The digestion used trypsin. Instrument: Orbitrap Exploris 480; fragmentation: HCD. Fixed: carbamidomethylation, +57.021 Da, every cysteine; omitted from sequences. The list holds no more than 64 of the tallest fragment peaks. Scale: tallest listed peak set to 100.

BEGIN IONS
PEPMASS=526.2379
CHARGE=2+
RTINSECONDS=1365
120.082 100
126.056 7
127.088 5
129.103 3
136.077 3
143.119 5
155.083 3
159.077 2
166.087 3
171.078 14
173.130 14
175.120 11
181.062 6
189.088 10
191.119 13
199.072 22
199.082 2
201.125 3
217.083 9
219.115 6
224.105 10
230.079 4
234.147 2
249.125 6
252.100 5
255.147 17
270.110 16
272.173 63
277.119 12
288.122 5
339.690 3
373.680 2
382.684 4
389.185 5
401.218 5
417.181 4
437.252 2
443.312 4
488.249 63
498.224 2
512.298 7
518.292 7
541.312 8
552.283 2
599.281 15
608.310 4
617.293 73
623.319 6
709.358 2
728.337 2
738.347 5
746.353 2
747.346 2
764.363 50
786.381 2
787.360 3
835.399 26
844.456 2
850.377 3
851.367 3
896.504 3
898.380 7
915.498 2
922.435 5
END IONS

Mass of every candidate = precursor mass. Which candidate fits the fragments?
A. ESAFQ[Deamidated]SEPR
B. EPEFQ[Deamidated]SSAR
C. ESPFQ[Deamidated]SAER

A
How many b and y ions match? 11 for A, 2 for B and 5 for C.

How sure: very high, 99%
Ion assignments: 175.120 y1, 272.173 y2, 401.218 y3, 488.249 y4, 617.293 y5, 764.363 y6, 382.684 y6²⁺, 835.399 y7, 922.435 y8, 217.083 b2, 288.122 b3, 255.147 y2-NH3, 599.281 y5-H2O, 746.353 y6-H2O, 373.680 y6-H2O²⁺, 199.072 b2-H2O, 270.110 b3-H2O, 417.181 b4-H2O, 189.088 a2, 159.077 internal SA, 191.119 internal AF-CO, 219.115 internal AF, 249.125 internal FQ[Deamidated]-CO, 277.119 internal FQ[Deamidated], 120.082 imm(F)